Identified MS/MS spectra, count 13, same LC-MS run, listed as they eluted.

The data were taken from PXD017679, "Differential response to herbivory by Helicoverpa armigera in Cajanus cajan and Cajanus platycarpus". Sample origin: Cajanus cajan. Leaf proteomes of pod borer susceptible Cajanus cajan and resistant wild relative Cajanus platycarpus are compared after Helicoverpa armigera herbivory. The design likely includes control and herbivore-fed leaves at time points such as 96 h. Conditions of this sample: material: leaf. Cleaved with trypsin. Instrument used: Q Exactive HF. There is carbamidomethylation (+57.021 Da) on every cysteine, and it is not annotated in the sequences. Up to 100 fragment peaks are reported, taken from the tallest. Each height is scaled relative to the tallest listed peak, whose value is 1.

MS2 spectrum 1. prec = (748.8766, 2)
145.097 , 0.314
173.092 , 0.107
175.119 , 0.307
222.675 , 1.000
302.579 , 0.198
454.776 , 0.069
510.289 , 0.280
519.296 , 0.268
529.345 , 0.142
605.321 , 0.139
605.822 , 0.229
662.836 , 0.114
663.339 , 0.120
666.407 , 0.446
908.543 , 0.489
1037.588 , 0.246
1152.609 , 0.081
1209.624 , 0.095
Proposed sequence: TADGDEGGKHQLIR
Assignment confidence: 99%
Lower-ranked matches: none close
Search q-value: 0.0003
Fragment assignments: y8 at 908.543; y5 at 666.407; a2 at 145.097; y1 at 175.119; y9-H2O++ at 510.289; y9++ at 519.296; y9 at 1037.588; y4 at 529.345; y11++ at 605.321; y12++ M+1 at 663.339; y12++ at 662.836; b2 at 173.092; y11 at 1209.624; y10 at 1152.609; y8++ at 454.776

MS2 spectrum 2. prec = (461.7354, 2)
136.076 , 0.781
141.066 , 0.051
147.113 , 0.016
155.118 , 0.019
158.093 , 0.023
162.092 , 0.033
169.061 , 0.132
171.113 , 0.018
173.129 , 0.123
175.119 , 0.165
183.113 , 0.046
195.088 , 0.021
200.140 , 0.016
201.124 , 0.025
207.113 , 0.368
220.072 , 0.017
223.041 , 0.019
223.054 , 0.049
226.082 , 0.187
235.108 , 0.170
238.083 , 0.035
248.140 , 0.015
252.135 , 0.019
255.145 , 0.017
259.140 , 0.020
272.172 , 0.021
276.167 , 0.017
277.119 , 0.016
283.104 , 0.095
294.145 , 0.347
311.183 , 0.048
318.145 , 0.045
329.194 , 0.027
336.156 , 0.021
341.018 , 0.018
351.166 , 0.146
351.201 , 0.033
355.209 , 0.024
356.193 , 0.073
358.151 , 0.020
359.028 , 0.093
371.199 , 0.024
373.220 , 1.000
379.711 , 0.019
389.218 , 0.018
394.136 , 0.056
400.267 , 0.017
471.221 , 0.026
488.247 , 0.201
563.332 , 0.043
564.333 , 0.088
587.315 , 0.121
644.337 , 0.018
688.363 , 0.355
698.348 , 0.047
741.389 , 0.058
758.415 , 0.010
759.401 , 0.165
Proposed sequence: YATVDPTR
Assignment confidence: 99%
Lower-ranked matches: none close
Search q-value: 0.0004
Fragment assignments: y3 at 373.220; Y immonium at 136.076; a2 at 207.113; y6 at 688.363; y4 at 488.247; b2 at 235.108; y7 at 759.401; y1 at 175.119; internal TV-CO at 173.129; y5 at 587.315; y3-NH3 at 356.193; y7-H2O at 741.389; internal TV-H2O at 183.113; b3-H2O at 318.145; y4-NH3 at 471.221; internal TV at 201.124; y3-H2O at 355.209; y7-H2O++ at 371.199; y1-NH3 at 158.093; b3 at 336.156; y2-NH3 at 259.140; y2 at 276.167

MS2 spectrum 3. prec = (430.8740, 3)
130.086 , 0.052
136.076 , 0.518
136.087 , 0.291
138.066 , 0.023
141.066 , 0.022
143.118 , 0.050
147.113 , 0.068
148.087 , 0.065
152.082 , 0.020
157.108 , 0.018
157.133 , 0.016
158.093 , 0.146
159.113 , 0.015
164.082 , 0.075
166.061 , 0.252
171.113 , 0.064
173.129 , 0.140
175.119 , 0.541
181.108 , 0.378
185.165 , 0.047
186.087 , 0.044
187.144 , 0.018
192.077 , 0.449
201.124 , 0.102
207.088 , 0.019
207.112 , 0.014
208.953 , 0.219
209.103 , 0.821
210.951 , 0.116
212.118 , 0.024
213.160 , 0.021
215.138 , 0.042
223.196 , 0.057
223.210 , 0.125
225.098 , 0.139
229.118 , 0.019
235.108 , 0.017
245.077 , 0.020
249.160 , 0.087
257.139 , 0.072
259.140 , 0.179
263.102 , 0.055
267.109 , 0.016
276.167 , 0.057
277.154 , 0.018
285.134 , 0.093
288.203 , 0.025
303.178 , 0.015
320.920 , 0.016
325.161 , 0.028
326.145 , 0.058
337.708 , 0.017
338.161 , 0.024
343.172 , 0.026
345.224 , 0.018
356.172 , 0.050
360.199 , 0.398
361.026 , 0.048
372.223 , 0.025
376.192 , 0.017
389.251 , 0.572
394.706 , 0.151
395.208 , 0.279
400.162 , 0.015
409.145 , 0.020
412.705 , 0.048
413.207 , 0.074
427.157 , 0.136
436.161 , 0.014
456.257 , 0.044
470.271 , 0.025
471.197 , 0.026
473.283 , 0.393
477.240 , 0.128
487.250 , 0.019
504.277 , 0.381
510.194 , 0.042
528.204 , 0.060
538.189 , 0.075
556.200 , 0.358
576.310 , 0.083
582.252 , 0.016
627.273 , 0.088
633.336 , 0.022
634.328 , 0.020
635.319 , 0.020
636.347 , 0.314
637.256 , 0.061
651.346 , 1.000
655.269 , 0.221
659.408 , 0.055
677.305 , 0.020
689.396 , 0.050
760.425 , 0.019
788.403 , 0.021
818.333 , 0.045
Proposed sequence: HSSDEVYLGQR
Assignment confidence: 99%
Lower-ranked matches: none close
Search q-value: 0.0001
Fragment assignments: y1 at 175.119; Y immonium at 136.076; y3 at 360.199; y4 at 473.283; b5 at 556.200; y5 at 636.347; b6 at 655.269; y1-NH3 at 158.093; b2 at 225.098; b4 at 427.157; a6 at 627.273; b5-H2O at 538.189; b6-H2O at 637.256; a5 at 528.204; b7 at 818.333; y4-NH3 at 456.257; y3-NH3 at 343.172; b4-H2O at 409.145; b2-H2O at 207.088; y1-H2O at 157.108; y2 at 303.178

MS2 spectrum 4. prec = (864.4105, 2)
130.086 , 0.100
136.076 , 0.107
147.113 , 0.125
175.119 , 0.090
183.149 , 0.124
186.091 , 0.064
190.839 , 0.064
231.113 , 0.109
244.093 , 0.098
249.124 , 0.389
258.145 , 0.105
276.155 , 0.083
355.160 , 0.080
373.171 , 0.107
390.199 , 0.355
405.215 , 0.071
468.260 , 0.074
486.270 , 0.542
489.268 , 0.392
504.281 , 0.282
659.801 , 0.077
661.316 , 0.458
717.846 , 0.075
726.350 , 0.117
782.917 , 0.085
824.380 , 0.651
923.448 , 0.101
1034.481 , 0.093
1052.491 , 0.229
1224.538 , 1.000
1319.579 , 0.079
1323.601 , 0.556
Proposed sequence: EFKVGDEVYGDVNEK
Assignment confidence: 99%
Lower-ranked matches: none close
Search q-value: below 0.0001
Fragment assignments: y11 at 1224.538; y7 at 824.380; y12 at 1323.601; b4-H2O at 486.270; y6 at 661.316; y4 at 489.268; a2 at 249.124; y3 at 390.199; b4 at 504.281; y9 at 1052.491; y1 at 147.113; y13++ at 726.350; Y immonium at 136.076; y3-NH3 at 373.171; y2-H2O at 258.145; y8 at 923.448; y1-NH3 at 130.086; internal NE at 244.093; y9-H2O at 1034.481; y2 at 276.155; y13-NH3++ at 717.846; b3 at 405.215

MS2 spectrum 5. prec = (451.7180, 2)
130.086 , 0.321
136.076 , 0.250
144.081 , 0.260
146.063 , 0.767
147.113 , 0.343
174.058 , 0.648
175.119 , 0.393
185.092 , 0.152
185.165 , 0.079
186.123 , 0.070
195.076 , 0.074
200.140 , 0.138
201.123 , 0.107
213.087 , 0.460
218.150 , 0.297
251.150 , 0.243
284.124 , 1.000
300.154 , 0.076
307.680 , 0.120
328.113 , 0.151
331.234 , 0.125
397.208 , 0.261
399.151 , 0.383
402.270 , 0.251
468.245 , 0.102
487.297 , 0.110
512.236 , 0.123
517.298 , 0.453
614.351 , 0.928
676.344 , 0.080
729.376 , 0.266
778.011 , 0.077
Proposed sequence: [+42.0106]-MDPDALAK
Assignment confidence: 99%
Lower-ranked matches: none close
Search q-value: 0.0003
Fragment assignments: internal PDA at 284.124; y6 at 614.351; a1 at 146.063; b1 at 174.058; internal DP at 213.087; y5 at 517.298; internal DPDA at 399.151; y1 at 147.113; y1-NH3 at 130.086; y2 at 218.150; y7 at 729.376; internal PDAL at 397.208; y4 at 402.270; internal DP-CO at 185.092; internal DPD at 328.113; y2-H2O at 200.140; y3 at 331.234; y6++ at 307.680; y2-NH3 at 201.123; internal PDALA at 468.245; internal DAL at 300.154

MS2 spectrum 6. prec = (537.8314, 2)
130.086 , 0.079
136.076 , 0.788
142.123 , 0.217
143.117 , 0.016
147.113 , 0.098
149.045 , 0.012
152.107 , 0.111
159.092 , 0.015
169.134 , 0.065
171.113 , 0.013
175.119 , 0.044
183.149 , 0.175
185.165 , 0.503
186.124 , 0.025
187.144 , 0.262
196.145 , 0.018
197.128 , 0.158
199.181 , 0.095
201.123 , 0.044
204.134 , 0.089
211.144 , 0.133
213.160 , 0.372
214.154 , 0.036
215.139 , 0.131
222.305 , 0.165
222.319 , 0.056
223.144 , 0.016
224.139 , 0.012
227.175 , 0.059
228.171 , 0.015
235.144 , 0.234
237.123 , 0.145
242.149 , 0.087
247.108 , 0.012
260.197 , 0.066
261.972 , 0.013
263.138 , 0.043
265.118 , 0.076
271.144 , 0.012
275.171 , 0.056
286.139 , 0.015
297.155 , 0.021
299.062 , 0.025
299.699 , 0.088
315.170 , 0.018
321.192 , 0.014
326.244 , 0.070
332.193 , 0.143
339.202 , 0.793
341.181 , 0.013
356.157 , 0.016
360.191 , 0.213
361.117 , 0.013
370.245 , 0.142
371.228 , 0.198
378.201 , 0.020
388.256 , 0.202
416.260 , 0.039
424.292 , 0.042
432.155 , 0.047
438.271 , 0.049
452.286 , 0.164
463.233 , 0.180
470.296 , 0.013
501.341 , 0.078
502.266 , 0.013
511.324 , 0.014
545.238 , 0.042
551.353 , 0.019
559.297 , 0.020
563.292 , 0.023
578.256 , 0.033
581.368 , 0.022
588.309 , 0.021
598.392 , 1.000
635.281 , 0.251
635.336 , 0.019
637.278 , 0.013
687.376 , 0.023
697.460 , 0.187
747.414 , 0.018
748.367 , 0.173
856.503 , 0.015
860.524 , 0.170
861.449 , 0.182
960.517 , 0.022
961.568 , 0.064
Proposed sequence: LTYVPIQIK
Assignment confidence: 99%
Lower-ranked matches: none close
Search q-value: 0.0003
Fragment assignments: y5 at 598.392; internal PIQ at 339.202; Y immonium at 136.076; a2 at 187.144; internal YV-CO at 235.144; b3-H2O at 360.191; y3 at 388.256; y3-NH3 at 371.228; y6 at 697.460; internal PI-CO at 183.149; y7 at 860.524; internal PIQI at 452.286; b2-H2O at 197.128; internal TY-CO at 237.123; y3-H2O at 370.245; internal PI at 211.144; b2 at 215.139; y1 at 147.113; y5++ at 299.699; internal IQ at 242.149; y1-NH3 at 130.086; y4 at 501.341; internal TY at 265.118; y2 at 260.197; y8 at 961.568; internal VPIQ at 438.271; internal YV at 263.138; internal IQ-CO at 214.154; y5-NH3 at 581.368; b3 at 378.201; internal TY-H2O at 247.108
Another precursor seems to contribute: LVLLGDMGAGK [z=2] - y2 at 204.134; b2 at 213.160; y3 at 275.171; b3 at 326.244; y4 at 332.193; y5 at 463.233; y6 at 578.256; y7 at 635.281; y8 at 748.367; y9 at 861.449; y10 at 960.517

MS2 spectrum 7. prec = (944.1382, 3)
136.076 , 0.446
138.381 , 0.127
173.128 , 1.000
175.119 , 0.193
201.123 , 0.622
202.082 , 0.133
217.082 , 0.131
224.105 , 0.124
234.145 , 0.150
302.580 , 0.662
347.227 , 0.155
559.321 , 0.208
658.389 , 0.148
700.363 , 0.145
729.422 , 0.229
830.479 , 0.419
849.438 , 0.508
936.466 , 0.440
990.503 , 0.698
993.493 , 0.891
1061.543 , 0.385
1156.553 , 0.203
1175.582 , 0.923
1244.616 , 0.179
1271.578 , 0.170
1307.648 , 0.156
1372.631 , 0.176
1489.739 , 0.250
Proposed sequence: EGTDTSQGKPQLVSNINACTAVADVVR
Assignment confidence: 90%
Lower-ranked matches: none close
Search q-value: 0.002
Fragment assignments: y11 at 1175.582; y9 at 990.503; y8 at 830.479; y10 at 1061.543; y14 at 1489.739; y7 at 729.422; y5 at 559.321; y1 at 175.119; y6 at 658.389

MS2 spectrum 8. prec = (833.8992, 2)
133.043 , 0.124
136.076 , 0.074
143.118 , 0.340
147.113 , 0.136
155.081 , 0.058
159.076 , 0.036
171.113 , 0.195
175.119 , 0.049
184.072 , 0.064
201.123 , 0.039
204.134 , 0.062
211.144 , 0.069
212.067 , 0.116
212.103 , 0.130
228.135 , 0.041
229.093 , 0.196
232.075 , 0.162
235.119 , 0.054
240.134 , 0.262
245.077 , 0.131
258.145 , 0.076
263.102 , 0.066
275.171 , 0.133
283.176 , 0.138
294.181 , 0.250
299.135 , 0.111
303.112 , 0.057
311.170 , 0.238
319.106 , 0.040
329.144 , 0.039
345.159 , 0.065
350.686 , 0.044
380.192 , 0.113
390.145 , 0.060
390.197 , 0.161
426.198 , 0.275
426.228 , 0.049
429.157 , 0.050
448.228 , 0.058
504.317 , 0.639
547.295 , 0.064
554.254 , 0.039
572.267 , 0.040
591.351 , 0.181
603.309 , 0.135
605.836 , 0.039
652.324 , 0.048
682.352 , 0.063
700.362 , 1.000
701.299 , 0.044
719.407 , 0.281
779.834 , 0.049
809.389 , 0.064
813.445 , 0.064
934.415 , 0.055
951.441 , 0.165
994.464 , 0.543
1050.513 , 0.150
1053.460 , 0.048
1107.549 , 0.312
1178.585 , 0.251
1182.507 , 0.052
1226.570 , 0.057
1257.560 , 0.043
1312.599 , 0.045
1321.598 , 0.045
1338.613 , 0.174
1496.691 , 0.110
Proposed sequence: GISACAICDGASPLFK
Assignment confidence: 99%
Lower-ranked matches: none close
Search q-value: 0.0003
Fragment assignments: y4 at 504.317; y9 at 994.464; a2 at 143.118; y10 at 1107.549; y7 at 719.407; b3-H2O at 240.134; y11 at 1178.585; y2 at 294.181; b4-H2O at 311.170; b2 at 171.113; y5 at 591.351; y12 at 1338.613; internal AC at 232.075; y1 at 147.113; C(cam) immonium at 133.043; y14 at 1496.691; b3 at 258.145; internal PL at 211.144; internal CAI at 345.159; internal SACA at 390.145; internal ACA at 303.112; y12-NH3 at 1321.598; internal SAC at 319.106; internal IS at 201.123; internal SA at 159.076
Another precursor seems to contribute: NNAGFPHNVVFDEDEIPGGVDAGK [z=3] - y2 at 204.134; b2 at 229.093; y3 at 275.171; y4 at 390.197; y7 at 603.309; y8 at 700.362; y9 at 813.445; b9 at 951.441; b10 at 1050.513; b12 at 1312.599

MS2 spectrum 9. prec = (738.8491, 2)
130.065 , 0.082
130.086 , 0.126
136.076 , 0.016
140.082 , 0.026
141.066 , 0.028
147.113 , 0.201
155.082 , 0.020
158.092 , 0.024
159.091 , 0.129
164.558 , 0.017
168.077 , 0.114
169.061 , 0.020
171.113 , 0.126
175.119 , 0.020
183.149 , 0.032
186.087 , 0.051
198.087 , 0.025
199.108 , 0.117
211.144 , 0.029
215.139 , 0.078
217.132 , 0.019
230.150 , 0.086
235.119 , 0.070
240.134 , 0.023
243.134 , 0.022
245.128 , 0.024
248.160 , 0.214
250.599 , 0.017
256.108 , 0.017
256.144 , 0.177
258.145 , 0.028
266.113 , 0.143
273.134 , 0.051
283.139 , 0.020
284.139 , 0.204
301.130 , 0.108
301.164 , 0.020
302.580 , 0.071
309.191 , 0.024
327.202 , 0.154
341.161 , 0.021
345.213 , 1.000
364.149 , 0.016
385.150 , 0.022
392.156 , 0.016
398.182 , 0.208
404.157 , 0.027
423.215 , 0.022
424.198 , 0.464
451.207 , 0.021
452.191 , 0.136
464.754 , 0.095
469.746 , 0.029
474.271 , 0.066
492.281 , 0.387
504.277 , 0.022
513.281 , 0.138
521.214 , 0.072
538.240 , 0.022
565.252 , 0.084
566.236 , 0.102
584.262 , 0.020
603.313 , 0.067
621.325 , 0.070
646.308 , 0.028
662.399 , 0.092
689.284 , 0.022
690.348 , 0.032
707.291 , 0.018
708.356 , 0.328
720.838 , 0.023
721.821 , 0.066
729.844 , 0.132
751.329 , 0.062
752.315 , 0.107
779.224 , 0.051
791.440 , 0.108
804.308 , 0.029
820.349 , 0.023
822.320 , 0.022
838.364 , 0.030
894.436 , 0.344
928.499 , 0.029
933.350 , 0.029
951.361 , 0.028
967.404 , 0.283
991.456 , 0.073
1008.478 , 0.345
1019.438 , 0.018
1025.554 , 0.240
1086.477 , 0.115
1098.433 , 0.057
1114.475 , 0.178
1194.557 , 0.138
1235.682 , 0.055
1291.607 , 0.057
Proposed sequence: QGPWNWSEFPTK
Assignment confidence: 99%
Lower-ranked matches: none close
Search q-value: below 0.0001
Fragment assignments: y3 at 345.213; y4 at 492.281; y8 at 1008.478; y7 at 894.436; y6 at 708.356; b8-H2O at 967.404; y2 at 248.160; internal PWN at 398.182; internal PW at 284.139; y1 at 147.113; b9-H2O at 1114.475; internal PW-CO at 256.144; y3-H2O at 327.202; b3-NH3 at 266.113; y9 at 1194.557; b4-NH3 at 452.191; precursor-H2O++ at 729.844; W immonium at 159.091; internal PT-CO at 171.113; y1-NH3 at 130.086; internal PT at 199.108; b2-H2O at 168.077; internal WN at 301.130; b6-NH3 at 752.315; b5-NH3 at 566.236; y2-H2O at 230.150; b5-H2O at 565.252; y8-NH3 at 991.456; y5 at 621.325; y5-H2O at 603.313; y4-H2O at 474.271; b6-H2O at 751.329; y10 at 1291.607; internal WN-CO at 273.134; b2 at 186.087; y6-H2O at 690.348; b7-H2O at 838.364; y10++ at 646.308; internal FP at 245.128; a2 at 158.092; internal GPW at 341.161; b4-H2O at 451.207; b3 at 283.139; b2-NH3 at 169.061; internal PWNW at 584.262; internal GP at 155.082; internal FP-CO at 217.132; internal SEF at 364.149
Another precursor seems to contribute: EIPLPHEFILNR [z=2] - y1 at 175.119; b2 at 243.134; y5 at 662.399; y6 at 791.440; y7 at 928.499; y8 at 1025.554; y10 at 1235.682

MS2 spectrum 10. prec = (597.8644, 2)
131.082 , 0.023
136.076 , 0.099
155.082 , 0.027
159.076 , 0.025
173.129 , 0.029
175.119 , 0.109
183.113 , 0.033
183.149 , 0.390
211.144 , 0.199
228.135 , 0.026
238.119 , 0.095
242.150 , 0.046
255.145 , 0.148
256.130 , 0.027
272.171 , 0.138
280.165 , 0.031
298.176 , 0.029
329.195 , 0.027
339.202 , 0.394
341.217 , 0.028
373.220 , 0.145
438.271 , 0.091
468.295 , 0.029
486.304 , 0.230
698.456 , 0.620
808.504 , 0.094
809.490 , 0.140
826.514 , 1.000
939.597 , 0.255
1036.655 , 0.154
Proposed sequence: ASPLQVILTPR
Assignment confidence: 99%
Lower-ranked matches: none close
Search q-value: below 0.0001
Fragment assignments: y7 at 826.514; y6 at 698.456; internal PLQ at 339.202; internal PL-CO at 183.149; y8 at 939.597; y4 at 486.304; internal PL at 211.144; y9 at 1036.655; y2-NH3 at 255.145; y3 at 373.220; y7-NH3 at 809.490; y2 at 272.171; y1 at 175.119; b3-H2O at 238.119; y7-H2O at 808.504; internal PLQV at 438.271; internal LQ at 242.150; internal SPL-H2O at 280.165; internal SPL at 298.176; y4-H2O at 468.295; y6-NH3++ at 341.217; b3 at 256.130; a3 at 228.135; b2 at 159.076; a2 at 131.082

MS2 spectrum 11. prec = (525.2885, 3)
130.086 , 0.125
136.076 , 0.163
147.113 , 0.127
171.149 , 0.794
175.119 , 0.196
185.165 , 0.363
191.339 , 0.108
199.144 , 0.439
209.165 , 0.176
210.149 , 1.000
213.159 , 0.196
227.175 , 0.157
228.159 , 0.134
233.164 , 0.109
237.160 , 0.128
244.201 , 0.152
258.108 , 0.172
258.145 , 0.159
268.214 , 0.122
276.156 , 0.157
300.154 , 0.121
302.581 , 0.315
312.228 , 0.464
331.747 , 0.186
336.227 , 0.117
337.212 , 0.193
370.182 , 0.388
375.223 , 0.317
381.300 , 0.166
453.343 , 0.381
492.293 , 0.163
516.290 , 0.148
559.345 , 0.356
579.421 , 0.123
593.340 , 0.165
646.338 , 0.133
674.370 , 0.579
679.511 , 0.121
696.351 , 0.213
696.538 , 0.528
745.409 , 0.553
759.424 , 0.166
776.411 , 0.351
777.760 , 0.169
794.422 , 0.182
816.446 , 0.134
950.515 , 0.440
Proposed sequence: VVLVMESAADALVEK
Assignment confidence: 99%
Lower-ranked matches: none close
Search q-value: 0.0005
Fragment assignments: a2 at 171.149; y6 at 674.370; y7 at 745.409; b3 at 312.228; b2 at 199.144; y5 at 559.345; y3 at 375.223; internal AAD at 258.108; y2-H2O at 258.145; y2 at 276.156; y8 at 816.446; y1 at 147.113; y1-NH3 at 130.086; internal DAL at 300.154

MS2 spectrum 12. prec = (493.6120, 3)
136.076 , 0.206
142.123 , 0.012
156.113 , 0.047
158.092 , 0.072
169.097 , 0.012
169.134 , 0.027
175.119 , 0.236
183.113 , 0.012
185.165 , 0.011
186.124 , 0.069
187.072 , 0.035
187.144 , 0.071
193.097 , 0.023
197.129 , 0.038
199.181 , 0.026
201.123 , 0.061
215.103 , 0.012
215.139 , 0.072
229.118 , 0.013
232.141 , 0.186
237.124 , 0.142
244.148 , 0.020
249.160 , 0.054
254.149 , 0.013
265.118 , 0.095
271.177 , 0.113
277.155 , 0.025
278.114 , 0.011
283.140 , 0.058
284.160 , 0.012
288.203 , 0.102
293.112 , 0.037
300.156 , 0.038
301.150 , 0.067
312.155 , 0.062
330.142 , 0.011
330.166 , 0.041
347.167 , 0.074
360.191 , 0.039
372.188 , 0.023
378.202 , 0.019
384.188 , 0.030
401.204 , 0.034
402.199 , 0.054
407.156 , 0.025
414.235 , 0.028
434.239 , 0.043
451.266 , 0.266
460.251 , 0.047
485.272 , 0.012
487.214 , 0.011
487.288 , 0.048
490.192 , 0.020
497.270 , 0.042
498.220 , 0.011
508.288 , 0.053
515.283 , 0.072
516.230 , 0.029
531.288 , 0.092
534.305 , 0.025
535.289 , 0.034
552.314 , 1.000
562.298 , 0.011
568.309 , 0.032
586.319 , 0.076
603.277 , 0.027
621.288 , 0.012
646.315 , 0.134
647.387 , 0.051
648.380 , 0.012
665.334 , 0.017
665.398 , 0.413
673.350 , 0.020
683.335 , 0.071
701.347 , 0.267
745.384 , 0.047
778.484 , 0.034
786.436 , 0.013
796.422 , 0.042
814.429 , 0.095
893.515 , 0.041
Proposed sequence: GKDTIADIITYIR
Assignment confidence: 99%
Lower-ranked matches: none close
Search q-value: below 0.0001
Fragment assignments: y4 at 552.314; y5 at 665.398; b7 at 701.347; y3 at 451.266; y1 at 175.119; Y immonium at 136.076; internal TY-CO at 237.124; y2-NH3 at 271.177; y2 at 288.203; b8 at 814.429; internal TY at 265.118; b6 at 586.319; b5 at 515.283; y1-NH3 at 158.092; internal TI at 215.139; internal TI-CO at 187.144; b7-H2O at 683.335; b2 at 186.124; b3 at 301.150; internal DTI-H2O at 312.155; internal DI-CO at 201.123; b3-H2O at 283.140; internal YI-CO at 249.160; b4 at 402.199; y5-H2O at 647.387; a5 at 487.288; y3-NH3 at 434.239; b8-H2O at 796.422; b5-H2O at 497.270; y7 at 893.515; internal DTI at 330.166; internal ITY-H2O at 360.191; internal IAD at 300.156; internal TI-H2O at 197.129; internal AD at 187.072; internal DTIA at 401.204; y6 at 778.484; y4-NH3 at 535.289; b6-H2O at 568.309; b4-H2O at 384.188; y4-H2O at 534.305; internal YI at 277.155; a7 at 673.350; internal ITY at 378.202; a8 at 786.436; internal DI at 229.118; b2-NH3 at 169.097
Another precursor seems to contribute: GGYEITIVDALDGR [z=3] - y2 at 232.141; b3 at 278.114; y3 at 347.167; b4 at 407.156; y4 at 460.251; y5 at 531.288; b6 at 621.288; y6 at 646.315; y7 at 745.384

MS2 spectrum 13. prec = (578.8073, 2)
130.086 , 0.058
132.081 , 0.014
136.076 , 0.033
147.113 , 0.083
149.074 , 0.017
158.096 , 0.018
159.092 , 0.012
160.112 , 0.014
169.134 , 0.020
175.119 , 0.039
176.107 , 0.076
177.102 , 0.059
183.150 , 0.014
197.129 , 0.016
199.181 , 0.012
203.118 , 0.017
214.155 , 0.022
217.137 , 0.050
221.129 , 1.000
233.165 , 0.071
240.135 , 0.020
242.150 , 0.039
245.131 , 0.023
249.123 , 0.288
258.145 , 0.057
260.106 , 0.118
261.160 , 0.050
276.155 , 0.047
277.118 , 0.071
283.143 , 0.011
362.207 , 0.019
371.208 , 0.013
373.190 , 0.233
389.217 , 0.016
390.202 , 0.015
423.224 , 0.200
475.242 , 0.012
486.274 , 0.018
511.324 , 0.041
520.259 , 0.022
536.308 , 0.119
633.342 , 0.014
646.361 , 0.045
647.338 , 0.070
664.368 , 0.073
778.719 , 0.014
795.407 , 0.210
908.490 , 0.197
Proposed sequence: TFLMQIFEK
Assignment confidence: 99%
Lower-ranked matches: none close
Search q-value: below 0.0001
Fragment assignments: a2 at 221.129; b2 at 249.123; internal LMQ at 373.190; y6 at 795.407; y3 at 423.224; y7 at 908.490; y4 at 536.308; internal MQ at 260.106; y1 at 147.113; y5 at 664.368; internal FL-CO at 233.165; internal FE at 277.118; y5-NH3 at 647.338; y1-NH3 at 130.086; y2-H2O at 258.145; internal FL at 261.160; internal LM-CO at 217.137; y2 at 276.155; y5-H2O at 646.361; internal QI at 242.150; internal LM at 245.131; internal QI-CO at 214.155; internal FLMQ at 520.259; b3 at 362.207; internal LMQI at 486.274; internal QIF at 389.217; internal IFE at 390.202; b4-H2O at 475.242